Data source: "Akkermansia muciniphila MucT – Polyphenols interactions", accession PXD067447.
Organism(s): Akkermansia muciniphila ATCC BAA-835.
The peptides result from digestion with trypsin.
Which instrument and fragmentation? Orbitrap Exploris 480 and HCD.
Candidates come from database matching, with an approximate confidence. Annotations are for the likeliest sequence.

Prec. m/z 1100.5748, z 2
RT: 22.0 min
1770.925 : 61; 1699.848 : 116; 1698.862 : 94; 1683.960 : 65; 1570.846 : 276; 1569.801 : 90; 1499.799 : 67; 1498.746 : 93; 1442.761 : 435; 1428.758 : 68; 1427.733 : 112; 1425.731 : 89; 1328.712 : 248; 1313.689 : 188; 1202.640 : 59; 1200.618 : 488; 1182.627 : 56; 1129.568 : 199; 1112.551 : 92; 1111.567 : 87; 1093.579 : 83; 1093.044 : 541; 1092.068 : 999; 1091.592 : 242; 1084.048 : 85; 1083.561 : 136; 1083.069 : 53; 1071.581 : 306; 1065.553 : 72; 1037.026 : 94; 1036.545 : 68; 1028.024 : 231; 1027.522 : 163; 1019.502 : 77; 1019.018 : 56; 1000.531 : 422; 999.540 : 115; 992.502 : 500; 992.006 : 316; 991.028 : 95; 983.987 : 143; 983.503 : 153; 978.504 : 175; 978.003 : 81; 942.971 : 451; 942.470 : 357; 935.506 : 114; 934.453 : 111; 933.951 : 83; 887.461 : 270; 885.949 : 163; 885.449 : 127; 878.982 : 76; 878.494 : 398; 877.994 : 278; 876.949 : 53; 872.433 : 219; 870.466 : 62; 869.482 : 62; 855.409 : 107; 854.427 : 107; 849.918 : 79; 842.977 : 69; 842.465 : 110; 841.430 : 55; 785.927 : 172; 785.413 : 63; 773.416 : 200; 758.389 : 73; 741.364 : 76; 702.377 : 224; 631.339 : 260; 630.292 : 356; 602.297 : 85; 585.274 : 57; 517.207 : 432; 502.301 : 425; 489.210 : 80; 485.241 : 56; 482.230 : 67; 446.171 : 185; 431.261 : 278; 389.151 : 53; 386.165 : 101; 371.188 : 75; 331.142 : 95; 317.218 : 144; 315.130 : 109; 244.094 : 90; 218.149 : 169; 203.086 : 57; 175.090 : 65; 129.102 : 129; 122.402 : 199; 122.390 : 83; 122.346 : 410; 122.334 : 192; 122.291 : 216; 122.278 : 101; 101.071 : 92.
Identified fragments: 101.071 -> imm(Q); 129.102 -> y1-18; 175.090 -> a2; 203.086 -> b2; 218.149 -> y2; 244.094 -> internal-QD; 315.130 -> internal-QDA; 317.218 -> y3; 331.142 -> b3; 386.165 -> internal-NAAE; 431.261 -> y4; 446.171 -> b4; 489.210 -> a5; 502.301 -> y5; 517.207 -> b5; 602.297 -> a6; 630.292 -> b6; 631.339 -> y6; 702.377 -> y7; 741.364 -> b7-17; 758.389 -> b7; 773.416 -> y8; 785.413 -> b15^2+; 785.927 -> y15^2+; 841.430 -> b16-17^2+; 842.465 -> y16^2+; 849.918 -> b16^2+; 854.427 -> b8-18; 855.409 -> b8-17; 869.482 -> y17-17^2+; 872.433 -> b8; 876.949 -> b17-17^2+; 877.994 -> y17^2+; 878.494 -> y17^2+ M+1; 885.449 -> b17^2+; 885.949 -> b17^2+ M+1; 887.461 -> y9; 933.951 -> b18-17^2+; 934.453 -> b18-17^2+ M+1; 935.506 -> y18^2+; 942.470 -> b18^2+; 942.971 -> b18^2+ M+1; 983.503 -> b9-17; 991.028 -> y19-17^2+; 992.006 -> b19^2+; 992.502 -> b19^2+ M+1; 999.540 -> y19^2+; 1000.531 -> b9; 1019.018 -> b20-17^2+; 1027.522 -> b20^2+; 1028.024 -> b20^2+ M+1; 1071.581 -> y11; 1092.068 -> p-17^2+; 1111.567 -> b10-18; 1112.551 -> b10-17; 1129.568 -> b10; 1182.627 -> y12-18; 1200.618 -> b11; 1313.689 -> b12; 1328.712 -> y13; 1425.731 -> y14-17; 1427.733 -> b13; 1442.761 -> y14; 1498.746 -> b14; 1569.801 -> b15; 1570.846 -> y15; 1683.960 -> y16; 1698.862 -> b16
Top candidate: AMQDALKNKEALNAAEANVAK
Confidence: 0.99
Other candidates: none in contention
PTMs: none
Molecular formula: C92H158N28O32S
Precursor mass error: +1.5 ppm
Cleavages seen: 19 of 20
From protein: Thioredoxin domain (Amuc_0147, B2ULU7)
Observed mass: 2199.135 Da